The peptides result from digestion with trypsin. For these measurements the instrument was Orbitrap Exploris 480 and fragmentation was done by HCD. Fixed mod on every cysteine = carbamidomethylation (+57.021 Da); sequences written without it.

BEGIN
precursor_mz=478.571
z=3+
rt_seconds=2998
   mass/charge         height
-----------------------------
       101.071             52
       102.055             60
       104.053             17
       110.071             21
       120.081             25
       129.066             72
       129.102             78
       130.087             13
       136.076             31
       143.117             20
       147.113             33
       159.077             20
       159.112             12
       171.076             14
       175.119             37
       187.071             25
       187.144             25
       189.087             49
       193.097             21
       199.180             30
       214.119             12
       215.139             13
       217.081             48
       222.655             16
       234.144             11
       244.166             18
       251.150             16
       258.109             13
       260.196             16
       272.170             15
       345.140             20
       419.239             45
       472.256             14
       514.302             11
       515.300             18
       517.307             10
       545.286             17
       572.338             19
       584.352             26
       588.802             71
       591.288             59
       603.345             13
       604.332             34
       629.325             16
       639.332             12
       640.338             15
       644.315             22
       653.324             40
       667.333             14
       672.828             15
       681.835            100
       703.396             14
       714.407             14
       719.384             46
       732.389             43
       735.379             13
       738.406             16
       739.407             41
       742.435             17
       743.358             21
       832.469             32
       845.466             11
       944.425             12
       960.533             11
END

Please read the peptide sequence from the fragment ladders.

Precursor m/z 478.571 at 3+ works out to 1432.691 Da neutral mass.

y series, read from the C-terminus, starting from water plus a proton (19.018):
y1 175.119: +156.101 = R
y2 272.170: +97.051 = P
y3 419.239: +147.069 = F
y5 591.288: +172.049 = a mass that would fit D + G
y6 719.384: +128.096 = K
y7 832.469: +113.085 = L/I
y8 960.533: +128.064 = Q
From the final y ion to the full peptide (MH+): 473.17 = unidentified residues

The b series is read from the N-terminus and starts from a proton (1.007):
b 129.066: +128.059 = a mass that would fit Q, or A + G
b 258.109: +129.043 = E
b 345.140: +87.031 = S

Between the cleavages of b 345.140 and y 960.533, by the precursor mass: 129.03 = E

Putting the steps together: [128.059 Da]ESEQLK[172.049 Da]FPR. This is not a full sequence. Mass does not tell L from I, so L stands for either.

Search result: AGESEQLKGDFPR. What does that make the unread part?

AG accounts for the 128.059 gap (calc. 128.059).
GD accounts for the 172.049 gap (calc. 172.048).
Total: 1432.695 Da calculated, 1432.691 Da from the precursor.

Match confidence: very strong, 99%
Ions assigned:
y1 175.119
y2 272.170
y3 419.239
y5 591.288
y6 719.384
y7 832.469
y8 960.533
y9²⁺ 545.286
y10²⁺ 588.802
y11²⁺ 653.324
y12²⁺ 681.835
b2 129.066
b3 258.109
b4 345.140
y8-NH3²⁺ 472.256
y11-H2O²⁺ 644.315
y12-H2O²⁺ 672.828
a2 101.071
internal GE-CO 159.077
internal GE 187.071
internal ES-CO 189.087
internal ES 217.081
Imm-E 102.055
Imm-F 120.081